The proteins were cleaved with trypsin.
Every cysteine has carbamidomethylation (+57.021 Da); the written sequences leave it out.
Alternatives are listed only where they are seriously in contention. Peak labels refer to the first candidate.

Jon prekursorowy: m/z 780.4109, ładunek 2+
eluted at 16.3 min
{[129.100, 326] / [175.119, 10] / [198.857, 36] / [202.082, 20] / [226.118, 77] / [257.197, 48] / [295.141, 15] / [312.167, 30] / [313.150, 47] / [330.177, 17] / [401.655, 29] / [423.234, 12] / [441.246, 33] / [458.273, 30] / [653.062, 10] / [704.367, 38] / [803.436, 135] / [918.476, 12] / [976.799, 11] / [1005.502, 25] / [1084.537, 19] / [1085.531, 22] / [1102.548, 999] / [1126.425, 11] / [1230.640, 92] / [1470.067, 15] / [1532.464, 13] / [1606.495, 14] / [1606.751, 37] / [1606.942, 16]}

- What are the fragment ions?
  175.119 -> y1, 202.082 -> b2, 257.197 -> internal-KK, 312.167 -> b3-H2O, 313.150 -> b3-NH3, 330.177 -> b3, 441.246 -> b4-NH3, 458.273 -> b4, 704.367 -> y7, 803.436 -> y8, 1005.502 -> y10, 1084.537 -> y11-H2O, 1085.531 -> y11-NH3, 1102.548 -> y11, 1230.640 -> y12

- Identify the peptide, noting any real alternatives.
  1. SNKKPSDVGGTTVNR (0.99)

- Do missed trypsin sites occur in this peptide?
  Yes; the enzyme missed 1, after K3.